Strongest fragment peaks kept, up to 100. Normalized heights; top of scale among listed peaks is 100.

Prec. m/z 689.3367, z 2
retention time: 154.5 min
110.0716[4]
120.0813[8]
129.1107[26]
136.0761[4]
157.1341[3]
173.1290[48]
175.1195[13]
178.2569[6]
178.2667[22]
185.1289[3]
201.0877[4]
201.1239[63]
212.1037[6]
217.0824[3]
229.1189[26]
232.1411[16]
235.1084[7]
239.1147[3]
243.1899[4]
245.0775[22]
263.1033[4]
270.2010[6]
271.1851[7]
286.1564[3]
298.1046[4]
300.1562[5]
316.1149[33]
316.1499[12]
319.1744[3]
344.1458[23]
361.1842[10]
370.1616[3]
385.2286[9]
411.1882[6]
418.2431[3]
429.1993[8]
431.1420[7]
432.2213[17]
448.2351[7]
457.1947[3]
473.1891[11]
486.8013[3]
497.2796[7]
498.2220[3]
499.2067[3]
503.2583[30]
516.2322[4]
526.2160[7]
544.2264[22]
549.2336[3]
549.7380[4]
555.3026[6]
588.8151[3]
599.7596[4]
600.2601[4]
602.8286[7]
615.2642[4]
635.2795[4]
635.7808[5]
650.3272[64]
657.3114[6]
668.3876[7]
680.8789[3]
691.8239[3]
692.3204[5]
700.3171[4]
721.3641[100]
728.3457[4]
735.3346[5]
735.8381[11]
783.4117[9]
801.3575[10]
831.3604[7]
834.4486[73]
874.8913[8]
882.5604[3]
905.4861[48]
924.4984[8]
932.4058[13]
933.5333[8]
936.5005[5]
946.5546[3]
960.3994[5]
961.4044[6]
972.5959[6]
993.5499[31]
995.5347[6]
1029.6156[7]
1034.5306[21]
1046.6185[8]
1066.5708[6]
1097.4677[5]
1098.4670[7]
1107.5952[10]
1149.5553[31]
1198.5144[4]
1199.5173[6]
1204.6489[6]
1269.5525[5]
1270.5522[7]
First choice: DLDEALAFAAEGR, confident, 99%
PTMs: none | Elemental formula: C59H92N16O22 | Monoisotopic mass: 1376.6572 Da | Share of listed intensity explained: 58% | Protein match: alcohol dehydrogenase (adhA2, Q2K1F3) | Protein positions: 292-304 | Measured neutral mass: 1376.659 Da | Residues the ladder does not order: D1-L2
Interpreted peaks: {"y1": 175.1195, "y2": 232.1411, "y3": 361.1842, "y4": 432.2213, "y5": 503.2583, "y6": 650.3272, "y7": 721.3641, "y8": 834.4486, "y9": 905.4861, "y10": 1034.5306, "y11": 1149.5553, "b2": 229.1189, "b3": 344.1458, "b4": 473.1891, "b5": 544.2264, "b6": 657.3114, "b7": 728.3457, "b5-H2O": 526.2160, "a2": 201.1239, "a3": 316.1499, "a5": 516.2322, "internal-AL-CO": 157.1341, "internal-AL": 185.1289, "internal-EA": 201.0877, "internal-DE-CO": 217.0824, "internal-DE": 245.0775, "internal-DEA-H2O": 298.1046, "internal-DEA": 316.1149, "internal-LDEA": 429.1993, "immonium F": 120.0813}

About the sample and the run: The sample is from Rhizobium etli CFN 42. The sample: strain: CFN42; material: free-living cells; setting: free-living culture; time: 6 h growth; medium: minimal medium with ammonium chloride and succinate. The digesting enzyme was trypsin. Fragmentation was carried out by HCD, with LTQ as the instrument.